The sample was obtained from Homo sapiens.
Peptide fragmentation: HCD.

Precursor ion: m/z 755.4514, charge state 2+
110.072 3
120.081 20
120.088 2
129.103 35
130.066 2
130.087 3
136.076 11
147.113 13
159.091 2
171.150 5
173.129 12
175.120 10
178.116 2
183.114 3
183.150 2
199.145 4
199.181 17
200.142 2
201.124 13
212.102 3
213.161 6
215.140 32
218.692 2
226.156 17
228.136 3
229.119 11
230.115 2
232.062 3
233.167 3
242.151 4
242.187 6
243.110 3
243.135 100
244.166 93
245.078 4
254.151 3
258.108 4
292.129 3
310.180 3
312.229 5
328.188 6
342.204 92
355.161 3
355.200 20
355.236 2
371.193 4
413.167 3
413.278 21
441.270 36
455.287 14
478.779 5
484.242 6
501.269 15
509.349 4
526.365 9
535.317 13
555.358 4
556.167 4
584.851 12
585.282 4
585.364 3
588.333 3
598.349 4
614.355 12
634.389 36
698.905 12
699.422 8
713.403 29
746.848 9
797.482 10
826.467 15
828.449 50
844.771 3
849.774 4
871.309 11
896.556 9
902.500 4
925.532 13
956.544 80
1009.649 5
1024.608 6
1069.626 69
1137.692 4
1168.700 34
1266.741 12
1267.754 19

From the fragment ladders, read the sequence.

The uncharged mass of the precursor at m/z 755.4514 (2+) is 1508.888 Da.

y ions in order from the C-terminus, measured from water plus a proton (19.018):
y1 147.113: +128.095 = K
y2 244.166: +97.053 = P
y4 501.269: +257.103 = perhaps A + W, or C(+57.02) + P, or E + Q (order unknown)
y5 614.355: +113.086 = L/I
y7 828.449: +214.094 = perhaps D + V (order unknown)
y8 956.544: +128.095 = K
y9 1069.626: +113.082 = L/I
y10 1168.700: +99.074 = V
y11 1267.754: +99.054 = V
Gap between the last y ion and the whole peptide (MH+): 242.14 = perhaps E + L/I, or K + N (order unknown)

The b ions, taken from the N-terminus, build up from a proton (1.007):
b2 243.135: +242.128 = perhaps E + L/I, or K + N (order unknown)
b3 342.204: +99.069 = V
b4 441.270: +99.066 = V
b? 797.482: +356.212 = an unassigned stretch
b? 896.556: +99.074 = V
b? 1137.692: +241.136 = perhaps L/I + Q (order unknown)
b? 1266.741: +129.049 = E
Step from the final b ion to the whole peptide (MH+ - H2O): 225.14 = perhaps K + P (order unknown)

b 797.482 plus y 828.449 differs from the neutral mass plus two protons by 115.03 = D
b 1137.692 plus y 501.269 differs from the neutral mass plus two protons by 128.06 = Q

Combined: <gap 242.128>VVLKDVLQEPK. These steps give only the mass of each gap. Leu and Ile weigh the same, so both are written L.

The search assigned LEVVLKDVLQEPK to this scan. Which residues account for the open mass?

242.128 = LE (calculated 242.127)
Peptide mass: 1508.881 Da (calculated).

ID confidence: 99%
What each peak is:
129.103 y1-H2O
130.087 y1-NH3
147.113 y1
171.150 int. VV-CO
199.145 int. VV
201.124 int. EV-CO
213.161 int. VL
215.140 a2
226.156 y2-H2O
229.119 int. EV
230.115 int. QE-CO
242.151 int. LQ
242.187 int. LK
243.135 b2
244.166 y2
258.108 int. QE
312.229 int. VVL
328.188 int. EVV
342.204 b3
355.161 int. QEP
355.200 y3-H2O
371.193 int. LQE
413.278 a4
441.270 b4
478.779 y8 2+
484.242 y4-NH3
501.269 y4
535.317 y9 2+
584.851 y10 2+
614.355 y5
634.389 y11 2+
698.905 y12 2+
797.482 b7
828.449 y7
896.556 b8
956.544 y8
1069.626 y9
1137.692 b10
1168.700 y10
1266.741 b11
1267.754 y11